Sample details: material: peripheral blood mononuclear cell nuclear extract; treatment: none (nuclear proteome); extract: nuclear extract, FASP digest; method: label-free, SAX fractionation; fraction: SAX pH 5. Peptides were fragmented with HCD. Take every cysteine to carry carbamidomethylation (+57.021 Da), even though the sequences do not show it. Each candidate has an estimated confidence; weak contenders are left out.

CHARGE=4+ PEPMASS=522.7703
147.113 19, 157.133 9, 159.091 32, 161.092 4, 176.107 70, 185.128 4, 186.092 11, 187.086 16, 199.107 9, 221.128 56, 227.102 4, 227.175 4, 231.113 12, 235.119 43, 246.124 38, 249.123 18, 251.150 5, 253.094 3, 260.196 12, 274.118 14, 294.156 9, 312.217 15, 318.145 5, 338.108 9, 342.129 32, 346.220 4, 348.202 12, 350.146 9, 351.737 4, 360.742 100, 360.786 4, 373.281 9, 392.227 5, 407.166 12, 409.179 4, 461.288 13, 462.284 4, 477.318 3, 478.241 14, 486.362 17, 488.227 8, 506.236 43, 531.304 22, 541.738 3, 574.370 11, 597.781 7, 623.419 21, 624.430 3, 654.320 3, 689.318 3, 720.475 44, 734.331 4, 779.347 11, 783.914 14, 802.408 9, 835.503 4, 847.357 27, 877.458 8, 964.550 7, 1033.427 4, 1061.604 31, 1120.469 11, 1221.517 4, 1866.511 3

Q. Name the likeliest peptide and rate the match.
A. FTSWPDHGVPEDPHLLLK (high, 99%)

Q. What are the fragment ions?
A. y1 147.113 | y2 260.196 | y3 373.281 | y4 486.362 | y5 623.419 | y5(2+) 312.217 | y6 720.475 | y6(2+) 360.742 | y7 835.503 | y8 964.550 | y9 1061.604 | y9(2+) 531.304 | y14(2+) 783.914 | b2 249.123 | b2-18 231.113 | b3-18 318.145 | a2 221.128 | int PE-28 199.107 | int PE 227.102 | int LL 227.175 | int PH 235.119 | int SW-28 246.124 | int HL 251.150 | int DH 253.094 | int SW 274.118 | int HGV 294.156 | int PED 342.129 | int PHL 348.202 | int PDH 350.146 | int PDHG 407.166 | int PHLL 461.288 | int HLLL 477.318 | int PDHGV 506.236 | int PHLLL 574.370 | immonium W 159.091

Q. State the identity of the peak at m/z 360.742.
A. It is y6(2+) at m/z 360.742: the last 6 residues (PHLLLK), charge 2+.

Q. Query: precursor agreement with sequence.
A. Using the theoretical m/z of 522.7692, one obtains an error of +2.1 ppm.

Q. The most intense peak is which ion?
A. It is y6(2+) at m/z 360.742: the last 6 residues (PHLLLK), charge 2+.

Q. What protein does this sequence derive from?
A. Receptor-type tyrosine-protein phosphatase C (PTPRC, P08575), residues 816 to 833.